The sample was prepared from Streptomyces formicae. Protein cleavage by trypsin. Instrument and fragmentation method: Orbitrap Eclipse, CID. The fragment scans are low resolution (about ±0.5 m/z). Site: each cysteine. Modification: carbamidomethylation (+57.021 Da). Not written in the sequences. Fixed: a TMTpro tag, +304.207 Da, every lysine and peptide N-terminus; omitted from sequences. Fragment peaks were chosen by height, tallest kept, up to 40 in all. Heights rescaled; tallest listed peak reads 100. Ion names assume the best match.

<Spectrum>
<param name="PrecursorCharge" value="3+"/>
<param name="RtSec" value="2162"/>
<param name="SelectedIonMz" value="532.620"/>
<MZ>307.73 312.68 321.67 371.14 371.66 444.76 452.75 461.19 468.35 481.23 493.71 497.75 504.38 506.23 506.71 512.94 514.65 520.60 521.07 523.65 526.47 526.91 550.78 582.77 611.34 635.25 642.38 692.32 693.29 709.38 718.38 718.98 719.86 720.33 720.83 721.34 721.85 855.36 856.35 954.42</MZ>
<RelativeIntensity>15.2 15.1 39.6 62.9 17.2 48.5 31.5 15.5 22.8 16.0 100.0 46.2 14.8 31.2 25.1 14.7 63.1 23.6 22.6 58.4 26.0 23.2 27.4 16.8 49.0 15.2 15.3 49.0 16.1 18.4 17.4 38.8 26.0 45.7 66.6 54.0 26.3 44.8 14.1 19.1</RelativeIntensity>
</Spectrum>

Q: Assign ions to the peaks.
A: y4 (461.19) | y6 (635.25) | y7 (692.32) | y8 (855.36) | y9 (954.42) | b3 (642.38) | b3++ (321.67) | b4++ (371.14) | b5++ (452.75) | b6++ (481.23) | prec-H2O+++ (526.91) | y7 M+1 (693.29) | y8 M+1 (856.35)

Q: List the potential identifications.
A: HTVVYGSSANTR
Confidence: secure

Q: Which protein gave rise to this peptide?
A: UDP-glucose 4-epimerase (KY5_1806, A0A291Q5W0), residues 202 to 213 (shared; other genes: 1).

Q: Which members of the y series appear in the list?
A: y4, y6, y7, y8 and y9.

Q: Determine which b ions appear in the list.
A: b3, b4, b5 and b6.

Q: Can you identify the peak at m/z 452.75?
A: Peak m/z 452.75 -> b5++: the first 5 residues (HTVVY), charge 2+.